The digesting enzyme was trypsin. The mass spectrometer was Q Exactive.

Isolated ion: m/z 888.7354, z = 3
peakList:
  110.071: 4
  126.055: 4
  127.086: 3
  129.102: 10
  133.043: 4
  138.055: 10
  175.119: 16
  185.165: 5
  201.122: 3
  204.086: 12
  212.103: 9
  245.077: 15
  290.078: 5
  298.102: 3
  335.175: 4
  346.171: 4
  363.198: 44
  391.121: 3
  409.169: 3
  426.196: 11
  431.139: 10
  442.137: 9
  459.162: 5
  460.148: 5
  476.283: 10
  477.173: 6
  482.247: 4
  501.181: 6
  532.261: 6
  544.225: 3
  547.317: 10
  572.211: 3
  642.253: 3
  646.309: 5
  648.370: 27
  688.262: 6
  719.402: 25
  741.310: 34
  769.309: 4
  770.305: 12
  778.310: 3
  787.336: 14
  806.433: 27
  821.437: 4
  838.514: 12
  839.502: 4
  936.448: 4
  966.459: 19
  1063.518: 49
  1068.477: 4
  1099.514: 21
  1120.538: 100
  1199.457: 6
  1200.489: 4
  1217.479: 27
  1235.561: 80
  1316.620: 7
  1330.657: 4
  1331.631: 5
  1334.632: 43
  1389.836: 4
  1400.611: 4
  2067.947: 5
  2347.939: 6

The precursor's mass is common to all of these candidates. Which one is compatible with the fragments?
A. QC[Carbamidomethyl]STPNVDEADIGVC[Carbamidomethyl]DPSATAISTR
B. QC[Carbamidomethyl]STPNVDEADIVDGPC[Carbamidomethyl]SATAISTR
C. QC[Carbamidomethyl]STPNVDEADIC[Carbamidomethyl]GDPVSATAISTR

Answer B: QC[Carbamidomethyl]STPNVDEADIVDGPC[Carbamidomethyl]SATAISTR.

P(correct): 99%
Labelled peaks: 133.043: C(cam) immonium; 175.119: y1; 201.122: int. IS; 212.103: int. PN; 245.077: int. DE; 346.171: y3-NH3; 363.198: y3; 426.196: int. PNVD; 431.139: int. DEAD; 459.162: b4-H2O; 460.148: b4-NH3; 476.283: y4; 477.173: b4; 532.261: y10^2; 547.317: y5; 648.370: y6; 688.262: b6; 719.402: y7; 770.305: b7-NH3; 787.336: b7; 806.433: y8; 966.459: y9; 1063.518: y10; 1120.538: y11; 1199.457: b11-H2O; 1217.479: b11; 1235.561: y12; 1316.620: y13-H2O; 1334.632: y13